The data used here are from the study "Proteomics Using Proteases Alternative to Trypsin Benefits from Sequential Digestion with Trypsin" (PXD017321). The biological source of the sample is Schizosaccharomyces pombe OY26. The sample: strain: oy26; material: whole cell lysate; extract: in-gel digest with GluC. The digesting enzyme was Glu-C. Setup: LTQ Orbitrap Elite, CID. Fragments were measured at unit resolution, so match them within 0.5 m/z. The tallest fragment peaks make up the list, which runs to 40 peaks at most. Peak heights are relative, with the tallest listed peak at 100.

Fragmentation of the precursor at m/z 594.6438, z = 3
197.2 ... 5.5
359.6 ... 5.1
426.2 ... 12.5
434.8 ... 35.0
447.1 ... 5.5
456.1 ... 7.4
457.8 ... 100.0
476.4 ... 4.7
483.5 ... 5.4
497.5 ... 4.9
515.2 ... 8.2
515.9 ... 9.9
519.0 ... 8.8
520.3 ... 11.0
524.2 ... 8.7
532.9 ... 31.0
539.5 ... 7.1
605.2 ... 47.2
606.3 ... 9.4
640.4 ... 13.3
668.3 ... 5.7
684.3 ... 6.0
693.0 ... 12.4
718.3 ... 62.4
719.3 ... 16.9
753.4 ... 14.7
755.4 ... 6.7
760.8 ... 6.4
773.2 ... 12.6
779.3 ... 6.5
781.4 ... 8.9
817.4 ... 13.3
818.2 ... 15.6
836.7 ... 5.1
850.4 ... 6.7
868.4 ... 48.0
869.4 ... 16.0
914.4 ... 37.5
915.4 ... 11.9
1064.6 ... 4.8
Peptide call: LARNGQLDPVIGREDE (prob. 0.99)
Elemental formula: C74H124N24O27
Monoisotopic mass: 1780.9068 Da
Intensity explained: 80%
Bond coverage: 8 of 15
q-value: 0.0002
Protein match: Heat shock protein 104 (hsp104, O94641)
Precursor neutral mass: 1780.910 Da
Annotation: 359.6 is y6²⁺ | 426.2 is b8-NH3²⁺ or b8-H2O²⁺ | 434.8 is b8²⁺ | 457.8 is y8²⁺ | 483.5 is b9²⁺ | 515.2 is y9²⁺ | 524.2 is b10-H2O²⁺ or b10-NH3²⁺ | 532.9 is b10²⁺ | 605.2 is y5 | 606.3 is y5 13C | 640.4 is b6 | 718.3 is y6 | 719.3 is y6 13C | 753.4 is b7 | 760.8 is b14²⁺ | 817.4 is y7 | 818.2 is b15²⁺ | 850.4 is b8-H2O | 868.4 is b8 | 869.4 is b8 13C | 914.4 is y8 | 915.4 is y8 13C | 1064.6 is b10